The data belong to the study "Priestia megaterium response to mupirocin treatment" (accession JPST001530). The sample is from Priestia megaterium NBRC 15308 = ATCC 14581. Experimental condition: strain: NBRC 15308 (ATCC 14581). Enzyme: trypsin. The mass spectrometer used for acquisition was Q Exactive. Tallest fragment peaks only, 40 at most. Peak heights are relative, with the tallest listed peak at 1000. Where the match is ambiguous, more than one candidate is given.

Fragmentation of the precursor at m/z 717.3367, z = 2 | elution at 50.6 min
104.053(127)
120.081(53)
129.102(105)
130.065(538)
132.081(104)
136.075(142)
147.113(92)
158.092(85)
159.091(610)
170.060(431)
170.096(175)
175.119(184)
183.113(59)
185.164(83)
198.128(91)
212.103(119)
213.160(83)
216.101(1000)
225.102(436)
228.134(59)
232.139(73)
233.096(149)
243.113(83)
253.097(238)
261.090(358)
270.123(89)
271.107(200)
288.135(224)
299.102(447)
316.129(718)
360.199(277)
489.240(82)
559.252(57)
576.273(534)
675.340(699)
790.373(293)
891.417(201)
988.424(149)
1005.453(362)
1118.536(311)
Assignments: y1 (175.119), y2 (232.139), y3 (360.199), y4 (489.240), y5 (576.273), y6 (675.340), y7 (790.373), y8 (891.417), y9 (1005.453), y10 (1118.536), b2 (316.129), y1-NH3 (158.092), y5-NH3 (559.252), y9-NH3 (988.424), a2 (288.135), internal IN (228.134), W immonium (159.091)
Proposed peptides:
- WEINTDVSEQGR 0.99
Chemical formula: C60H92N18O23
Mass error: +0.4 ppm
Share of listed intensity explained: 49%
Cleavages seen: 10 of 11
Protein match: Glucokinase (glcK, A0A0B6AI52)
Residues: 31-42